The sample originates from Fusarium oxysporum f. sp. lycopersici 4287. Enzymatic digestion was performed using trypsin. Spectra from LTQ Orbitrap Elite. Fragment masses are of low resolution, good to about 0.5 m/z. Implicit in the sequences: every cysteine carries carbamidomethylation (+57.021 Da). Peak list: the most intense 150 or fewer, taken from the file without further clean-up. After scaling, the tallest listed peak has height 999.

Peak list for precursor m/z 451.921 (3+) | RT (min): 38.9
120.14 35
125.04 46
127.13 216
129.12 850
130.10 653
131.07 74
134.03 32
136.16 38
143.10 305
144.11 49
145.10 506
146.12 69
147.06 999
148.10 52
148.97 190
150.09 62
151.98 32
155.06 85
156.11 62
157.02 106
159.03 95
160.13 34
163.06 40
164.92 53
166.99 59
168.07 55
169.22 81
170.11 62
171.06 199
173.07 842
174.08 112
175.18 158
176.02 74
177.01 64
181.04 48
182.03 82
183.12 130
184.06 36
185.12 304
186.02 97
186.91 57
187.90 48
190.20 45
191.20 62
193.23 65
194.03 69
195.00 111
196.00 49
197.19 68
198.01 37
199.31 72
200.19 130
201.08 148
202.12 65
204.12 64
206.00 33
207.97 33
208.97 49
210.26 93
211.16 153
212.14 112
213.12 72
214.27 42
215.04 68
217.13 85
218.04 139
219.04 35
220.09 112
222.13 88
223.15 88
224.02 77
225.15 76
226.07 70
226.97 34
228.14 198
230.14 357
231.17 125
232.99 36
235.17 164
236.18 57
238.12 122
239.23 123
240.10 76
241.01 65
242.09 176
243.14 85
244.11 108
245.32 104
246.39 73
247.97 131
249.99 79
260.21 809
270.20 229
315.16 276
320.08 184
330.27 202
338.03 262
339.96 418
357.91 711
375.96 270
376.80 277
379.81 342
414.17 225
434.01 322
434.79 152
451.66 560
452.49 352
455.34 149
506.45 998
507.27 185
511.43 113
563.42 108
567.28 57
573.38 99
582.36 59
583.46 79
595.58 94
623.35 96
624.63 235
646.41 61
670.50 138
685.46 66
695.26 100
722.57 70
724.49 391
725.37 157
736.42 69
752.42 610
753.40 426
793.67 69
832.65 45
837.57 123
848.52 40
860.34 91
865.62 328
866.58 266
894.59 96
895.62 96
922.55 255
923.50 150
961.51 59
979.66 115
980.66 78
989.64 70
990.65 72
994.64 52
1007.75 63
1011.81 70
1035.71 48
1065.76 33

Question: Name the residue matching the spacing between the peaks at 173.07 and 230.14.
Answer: A difference of 57.07 is observed; it matches glycine (G), residue mass 57.02.

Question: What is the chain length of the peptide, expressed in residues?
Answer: 13 residues in total.

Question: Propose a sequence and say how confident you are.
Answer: DGGLGQRPIAELK
Confidence: very strong
Also possible: none close

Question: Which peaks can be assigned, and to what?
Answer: 147.06 -> y1 | 260.21 -> y2 | 573.38 -> y5 | 670.50 -> y6 | 506.45 -> y9++ | 173.07 -> b2 | 230.14 -> b3 | 894.59 -> b9 | 129.12 -> y1-H2O | 155.06 -> b2-H2O | 145.10 -> a2

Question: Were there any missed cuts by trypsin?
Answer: Missed sites: 0.

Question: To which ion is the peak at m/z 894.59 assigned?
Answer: m/z 894.59 corresponds to b9, i.e. the first 9 residues (DGGLGQRPI), charge 1+.